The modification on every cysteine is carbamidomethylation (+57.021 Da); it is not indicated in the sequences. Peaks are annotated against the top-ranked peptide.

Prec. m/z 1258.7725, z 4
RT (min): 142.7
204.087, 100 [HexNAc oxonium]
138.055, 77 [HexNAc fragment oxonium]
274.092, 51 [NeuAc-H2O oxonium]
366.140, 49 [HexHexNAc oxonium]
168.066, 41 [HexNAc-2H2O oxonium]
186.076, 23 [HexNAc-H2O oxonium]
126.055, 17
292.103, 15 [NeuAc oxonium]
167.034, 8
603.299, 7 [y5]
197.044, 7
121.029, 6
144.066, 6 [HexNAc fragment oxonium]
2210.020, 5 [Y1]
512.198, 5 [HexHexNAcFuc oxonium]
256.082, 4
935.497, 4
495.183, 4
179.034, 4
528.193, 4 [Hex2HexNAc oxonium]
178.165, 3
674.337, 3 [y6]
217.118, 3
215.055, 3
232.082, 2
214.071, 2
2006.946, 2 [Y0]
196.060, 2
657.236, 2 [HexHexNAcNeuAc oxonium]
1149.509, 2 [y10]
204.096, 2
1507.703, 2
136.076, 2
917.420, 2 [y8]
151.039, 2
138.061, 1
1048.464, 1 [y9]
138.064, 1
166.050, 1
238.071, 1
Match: AVISMLNETMNEAPEETK plus an N-glycan near 3024 Da; its composition is open, taking the precursor as the M+1 isotope peak (confidence 90%)
Precursor neutral mass: 5031.061 Da

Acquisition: Sample details: organism: Mus musculus; material: brain; treatment: untreated; extract: C18 desalting, MAX then HILIC glycopeptide enrichment. The digesting enzyme was trypsin. Run on Orbitrap Fusion Lumos, fragmented with HCD.